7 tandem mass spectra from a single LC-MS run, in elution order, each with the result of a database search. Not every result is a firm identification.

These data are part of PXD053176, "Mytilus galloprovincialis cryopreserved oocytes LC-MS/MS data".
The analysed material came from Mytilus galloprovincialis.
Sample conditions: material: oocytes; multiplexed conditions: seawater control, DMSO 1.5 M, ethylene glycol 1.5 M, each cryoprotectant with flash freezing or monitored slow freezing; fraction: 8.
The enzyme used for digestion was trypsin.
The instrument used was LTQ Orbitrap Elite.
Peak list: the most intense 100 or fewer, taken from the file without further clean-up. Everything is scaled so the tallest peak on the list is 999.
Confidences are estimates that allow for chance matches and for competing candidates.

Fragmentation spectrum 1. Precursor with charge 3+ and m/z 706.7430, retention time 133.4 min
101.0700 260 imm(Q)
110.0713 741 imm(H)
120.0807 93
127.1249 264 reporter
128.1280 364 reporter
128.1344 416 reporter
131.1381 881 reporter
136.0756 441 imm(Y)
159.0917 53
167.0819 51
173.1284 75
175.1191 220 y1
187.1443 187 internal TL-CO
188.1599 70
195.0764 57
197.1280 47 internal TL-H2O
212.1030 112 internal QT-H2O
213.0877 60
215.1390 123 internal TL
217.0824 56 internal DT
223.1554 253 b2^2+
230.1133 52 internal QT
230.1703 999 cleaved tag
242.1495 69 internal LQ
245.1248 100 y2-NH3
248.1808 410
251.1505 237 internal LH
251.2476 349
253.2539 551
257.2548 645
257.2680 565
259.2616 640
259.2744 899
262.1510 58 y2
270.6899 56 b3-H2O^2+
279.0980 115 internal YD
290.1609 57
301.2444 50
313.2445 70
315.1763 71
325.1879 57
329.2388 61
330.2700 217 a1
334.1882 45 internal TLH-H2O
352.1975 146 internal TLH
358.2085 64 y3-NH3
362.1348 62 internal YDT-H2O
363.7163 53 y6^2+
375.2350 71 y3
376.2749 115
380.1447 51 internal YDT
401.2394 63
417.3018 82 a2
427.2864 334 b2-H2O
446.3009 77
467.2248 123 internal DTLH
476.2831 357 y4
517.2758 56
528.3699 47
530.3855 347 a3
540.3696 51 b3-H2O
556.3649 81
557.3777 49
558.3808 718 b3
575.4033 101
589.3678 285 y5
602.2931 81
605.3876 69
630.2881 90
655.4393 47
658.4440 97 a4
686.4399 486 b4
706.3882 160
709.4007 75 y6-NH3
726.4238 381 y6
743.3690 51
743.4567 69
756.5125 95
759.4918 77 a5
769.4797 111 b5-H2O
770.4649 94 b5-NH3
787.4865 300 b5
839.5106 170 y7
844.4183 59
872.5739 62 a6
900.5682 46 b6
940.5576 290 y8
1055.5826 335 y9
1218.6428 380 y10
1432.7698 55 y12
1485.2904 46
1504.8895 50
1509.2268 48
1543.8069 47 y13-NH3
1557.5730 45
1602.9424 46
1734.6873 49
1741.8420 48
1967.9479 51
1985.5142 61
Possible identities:
1. K(+229.16)SLQTLYDTLHITLSR 90%
2. (+229.16)-KSLQTLYDTLHITLSR 10%
The peaks do not settle the modification site.
Precursor error: +1.1 ppm
Bond coverage: 14 of 15
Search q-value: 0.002
Order not shown by the fragments: K1-S2

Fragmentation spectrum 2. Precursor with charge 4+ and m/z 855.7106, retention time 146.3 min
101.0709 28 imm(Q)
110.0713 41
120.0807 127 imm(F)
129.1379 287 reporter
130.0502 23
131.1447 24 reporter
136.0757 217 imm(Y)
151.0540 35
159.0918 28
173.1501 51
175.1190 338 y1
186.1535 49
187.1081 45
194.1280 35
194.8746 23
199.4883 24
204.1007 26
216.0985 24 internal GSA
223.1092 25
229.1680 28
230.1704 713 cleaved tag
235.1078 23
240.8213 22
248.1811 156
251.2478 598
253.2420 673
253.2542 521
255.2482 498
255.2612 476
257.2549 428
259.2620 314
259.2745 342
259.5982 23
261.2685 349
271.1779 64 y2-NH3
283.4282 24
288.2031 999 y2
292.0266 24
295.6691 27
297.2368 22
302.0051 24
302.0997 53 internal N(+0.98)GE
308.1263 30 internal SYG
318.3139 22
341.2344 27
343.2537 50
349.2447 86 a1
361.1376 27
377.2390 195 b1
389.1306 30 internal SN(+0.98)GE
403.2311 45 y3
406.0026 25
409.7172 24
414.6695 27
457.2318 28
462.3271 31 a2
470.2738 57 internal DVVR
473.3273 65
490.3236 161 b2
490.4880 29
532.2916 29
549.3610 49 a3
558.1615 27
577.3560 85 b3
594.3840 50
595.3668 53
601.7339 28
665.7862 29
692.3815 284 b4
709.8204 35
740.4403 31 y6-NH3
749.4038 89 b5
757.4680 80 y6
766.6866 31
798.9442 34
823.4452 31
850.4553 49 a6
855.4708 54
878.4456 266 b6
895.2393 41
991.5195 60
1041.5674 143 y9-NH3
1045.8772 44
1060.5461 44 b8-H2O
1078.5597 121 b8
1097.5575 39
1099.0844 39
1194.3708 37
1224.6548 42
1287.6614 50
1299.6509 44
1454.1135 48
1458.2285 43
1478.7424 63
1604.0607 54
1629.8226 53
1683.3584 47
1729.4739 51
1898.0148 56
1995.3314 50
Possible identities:
1. (+229.16)-FLSN(+0.98)GELSYGYK(+229.16)TGSAQVSVDVVRDIR 90%
Precursor error: -0.2 ppm
Bond coverage: 11 of 26
Order not shown by the fragments: L7-S8, Y9-D21, V22-R24

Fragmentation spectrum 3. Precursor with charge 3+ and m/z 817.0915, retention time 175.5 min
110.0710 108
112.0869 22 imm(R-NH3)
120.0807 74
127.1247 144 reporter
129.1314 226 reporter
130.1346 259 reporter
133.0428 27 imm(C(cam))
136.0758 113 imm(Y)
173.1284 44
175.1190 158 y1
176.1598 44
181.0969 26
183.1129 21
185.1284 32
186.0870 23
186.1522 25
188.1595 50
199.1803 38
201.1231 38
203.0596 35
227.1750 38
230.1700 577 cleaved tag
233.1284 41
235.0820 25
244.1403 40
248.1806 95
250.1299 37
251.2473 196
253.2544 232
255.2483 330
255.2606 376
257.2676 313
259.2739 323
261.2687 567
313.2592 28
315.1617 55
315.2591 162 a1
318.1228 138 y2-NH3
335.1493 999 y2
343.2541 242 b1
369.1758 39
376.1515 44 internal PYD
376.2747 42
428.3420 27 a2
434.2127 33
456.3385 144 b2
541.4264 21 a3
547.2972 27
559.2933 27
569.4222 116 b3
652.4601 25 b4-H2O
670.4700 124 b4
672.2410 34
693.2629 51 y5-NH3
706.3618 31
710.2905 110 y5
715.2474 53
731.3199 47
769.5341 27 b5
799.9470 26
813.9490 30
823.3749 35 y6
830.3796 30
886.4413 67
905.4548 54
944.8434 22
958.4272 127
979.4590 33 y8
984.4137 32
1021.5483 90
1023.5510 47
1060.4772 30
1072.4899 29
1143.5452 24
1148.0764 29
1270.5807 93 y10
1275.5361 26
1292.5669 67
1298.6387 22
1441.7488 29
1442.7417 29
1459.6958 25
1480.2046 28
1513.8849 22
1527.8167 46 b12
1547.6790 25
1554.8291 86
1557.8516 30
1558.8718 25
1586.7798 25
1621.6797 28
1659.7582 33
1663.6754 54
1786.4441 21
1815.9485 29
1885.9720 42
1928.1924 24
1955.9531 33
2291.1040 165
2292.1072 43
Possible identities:
1. (+229.16)-LLLTVTTADYQGVIPYDC(+57.02)R with a sodium ion in place of a proton (+21.982 Da); the site is not settled 90%

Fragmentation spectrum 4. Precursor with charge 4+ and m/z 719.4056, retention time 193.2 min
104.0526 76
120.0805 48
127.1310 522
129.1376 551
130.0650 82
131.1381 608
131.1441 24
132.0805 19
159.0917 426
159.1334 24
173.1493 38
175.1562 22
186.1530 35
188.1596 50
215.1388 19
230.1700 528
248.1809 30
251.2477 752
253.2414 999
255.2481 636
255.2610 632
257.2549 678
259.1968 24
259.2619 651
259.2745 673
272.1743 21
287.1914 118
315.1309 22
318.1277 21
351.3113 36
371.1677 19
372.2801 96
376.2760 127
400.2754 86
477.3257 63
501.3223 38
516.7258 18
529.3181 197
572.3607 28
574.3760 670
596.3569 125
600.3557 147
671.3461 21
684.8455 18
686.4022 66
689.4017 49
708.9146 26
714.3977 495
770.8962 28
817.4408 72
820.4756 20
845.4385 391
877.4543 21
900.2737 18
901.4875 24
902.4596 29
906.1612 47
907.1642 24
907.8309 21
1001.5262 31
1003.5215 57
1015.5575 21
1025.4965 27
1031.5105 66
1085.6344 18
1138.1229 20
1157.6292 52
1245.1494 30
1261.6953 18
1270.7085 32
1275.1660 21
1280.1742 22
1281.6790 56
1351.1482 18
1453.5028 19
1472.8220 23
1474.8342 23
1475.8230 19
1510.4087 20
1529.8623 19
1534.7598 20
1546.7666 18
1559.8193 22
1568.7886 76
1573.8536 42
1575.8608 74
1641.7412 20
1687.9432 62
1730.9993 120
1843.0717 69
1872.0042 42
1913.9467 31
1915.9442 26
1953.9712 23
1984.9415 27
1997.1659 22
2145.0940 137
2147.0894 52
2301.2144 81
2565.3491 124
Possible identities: unidentified

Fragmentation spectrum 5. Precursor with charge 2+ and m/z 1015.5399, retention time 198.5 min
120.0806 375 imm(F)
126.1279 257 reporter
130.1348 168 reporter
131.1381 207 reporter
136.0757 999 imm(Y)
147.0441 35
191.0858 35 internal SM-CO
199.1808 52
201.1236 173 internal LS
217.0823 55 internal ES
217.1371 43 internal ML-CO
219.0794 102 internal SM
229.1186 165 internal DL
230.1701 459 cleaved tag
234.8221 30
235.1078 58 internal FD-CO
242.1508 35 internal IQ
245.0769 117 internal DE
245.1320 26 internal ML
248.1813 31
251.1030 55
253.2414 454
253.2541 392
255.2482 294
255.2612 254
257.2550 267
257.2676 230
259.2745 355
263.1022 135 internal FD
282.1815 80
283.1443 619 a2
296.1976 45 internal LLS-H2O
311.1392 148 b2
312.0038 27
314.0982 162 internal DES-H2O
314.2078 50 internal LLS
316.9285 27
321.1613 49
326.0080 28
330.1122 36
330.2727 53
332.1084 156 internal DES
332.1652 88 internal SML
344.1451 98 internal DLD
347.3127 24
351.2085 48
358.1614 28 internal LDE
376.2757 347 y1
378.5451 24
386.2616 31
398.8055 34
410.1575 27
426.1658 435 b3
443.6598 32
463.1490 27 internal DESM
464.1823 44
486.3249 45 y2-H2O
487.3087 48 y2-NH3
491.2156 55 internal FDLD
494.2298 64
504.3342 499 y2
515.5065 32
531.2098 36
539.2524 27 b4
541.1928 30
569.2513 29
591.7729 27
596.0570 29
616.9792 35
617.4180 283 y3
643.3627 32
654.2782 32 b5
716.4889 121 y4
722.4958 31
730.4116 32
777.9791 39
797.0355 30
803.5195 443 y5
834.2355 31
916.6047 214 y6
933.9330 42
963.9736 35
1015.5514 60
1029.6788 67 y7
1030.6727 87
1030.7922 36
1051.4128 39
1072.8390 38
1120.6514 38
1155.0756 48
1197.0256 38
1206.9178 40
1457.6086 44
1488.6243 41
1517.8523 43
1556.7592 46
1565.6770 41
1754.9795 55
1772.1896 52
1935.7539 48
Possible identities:
1. YFDLDESMLLSVIQK(+229.16) 99%
Precursor error: +0.4 ppm
Bond coverage: 11 of 14
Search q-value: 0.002
Order not shown by the fragments: Y1-F2, E6-M8

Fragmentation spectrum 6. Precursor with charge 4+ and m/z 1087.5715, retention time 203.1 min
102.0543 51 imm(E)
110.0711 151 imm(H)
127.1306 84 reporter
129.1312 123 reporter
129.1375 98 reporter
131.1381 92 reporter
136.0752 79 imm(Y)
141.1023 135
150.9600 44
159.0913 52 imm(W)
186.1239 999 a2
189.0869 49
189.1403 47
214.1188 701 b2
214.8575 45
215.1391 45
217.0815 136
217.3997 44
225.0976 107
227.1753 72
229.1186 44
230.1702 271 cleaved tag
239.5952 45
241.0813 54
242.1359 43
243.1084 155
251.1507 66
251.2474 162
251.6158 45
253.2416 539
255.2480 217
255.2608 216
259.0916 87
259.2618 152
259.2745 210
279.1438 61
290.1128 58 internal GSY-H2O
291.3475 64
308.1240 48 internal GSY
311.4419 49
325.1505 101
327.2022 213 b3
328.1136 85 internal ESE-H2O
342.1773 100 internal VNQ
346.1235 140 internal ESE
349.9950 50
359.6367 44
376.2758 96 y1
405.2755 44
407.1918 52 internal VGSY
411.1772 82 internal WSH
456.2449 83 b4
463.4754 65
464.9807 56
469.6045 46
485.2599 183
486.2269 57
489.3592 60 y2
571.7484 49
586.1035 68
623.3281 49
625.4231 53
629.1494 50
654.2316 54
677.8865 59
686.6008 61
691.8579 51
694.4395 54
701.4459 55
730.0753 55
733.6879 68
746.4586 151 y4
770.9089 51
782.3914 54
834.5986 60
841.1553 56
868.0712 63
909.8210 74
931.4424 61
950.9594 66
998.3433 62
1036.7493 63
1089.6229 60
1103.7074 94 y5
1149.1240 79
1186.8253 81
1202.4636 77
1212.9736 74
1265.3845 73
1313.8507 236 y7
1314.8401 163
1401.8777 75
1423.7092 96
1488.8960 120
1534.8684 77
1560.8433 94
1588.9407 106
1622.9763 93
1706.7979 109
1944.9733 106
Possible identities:
1. NVLESEEVNQVGSYVWSHLTNLMETSSPLK(+229.16)QEIK(+229.16) 90%
Precursor error: +1.4 ppm
Bond coverage: 8 of 33
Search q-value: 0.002
Order not shown by the fragments: N1-V2, S5-S27, P28-L29, Q31-E32

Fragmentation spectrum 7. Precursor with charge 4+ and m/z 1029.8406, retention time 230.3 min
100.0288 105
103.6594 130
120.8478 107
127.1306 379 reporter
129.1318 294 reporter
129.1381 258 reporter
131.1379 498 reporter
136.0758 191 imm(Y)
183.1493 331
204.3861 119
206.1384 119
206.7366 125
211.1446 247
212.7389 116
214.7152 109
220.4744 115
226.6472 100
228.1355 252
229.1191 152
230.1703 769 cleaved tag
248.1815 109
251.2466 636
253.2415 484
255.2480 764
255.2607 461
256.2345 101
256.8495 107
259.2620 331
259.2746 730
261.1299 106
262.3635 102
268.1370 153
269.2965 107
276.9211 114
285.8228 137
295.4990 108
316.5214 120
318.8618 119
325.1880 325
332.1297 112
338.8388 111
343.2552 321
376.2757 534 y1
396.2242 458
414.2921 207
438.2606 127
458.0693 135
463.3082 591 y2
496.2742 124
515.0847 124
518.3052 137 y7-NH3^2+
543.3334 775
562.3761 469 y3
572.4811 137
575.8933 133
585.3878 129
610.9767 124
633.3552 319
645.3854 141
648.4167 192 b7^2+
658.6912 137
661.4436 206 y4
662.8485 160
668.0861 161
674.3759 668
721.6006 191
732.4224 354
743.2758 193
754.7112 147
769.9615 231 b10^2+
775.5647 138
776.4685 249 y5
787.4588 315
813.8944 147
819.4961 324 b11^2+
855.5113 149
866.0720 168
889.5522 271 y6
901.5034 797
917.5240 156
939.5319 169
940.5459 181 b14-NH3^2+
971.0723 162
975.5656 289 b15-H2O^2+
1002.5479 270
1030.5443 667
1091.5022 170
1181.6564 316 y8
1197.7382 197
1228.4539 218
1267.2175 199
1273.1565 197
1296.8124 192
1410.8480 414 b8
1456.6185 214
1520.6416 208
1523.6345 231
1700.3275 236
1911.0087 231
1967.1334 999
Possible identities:
1. (+229.16)-VK(+229.16)YPHLVN(+0.98)GAVATSAPINAVLNFVEYLDVVSK(+229.16) 75%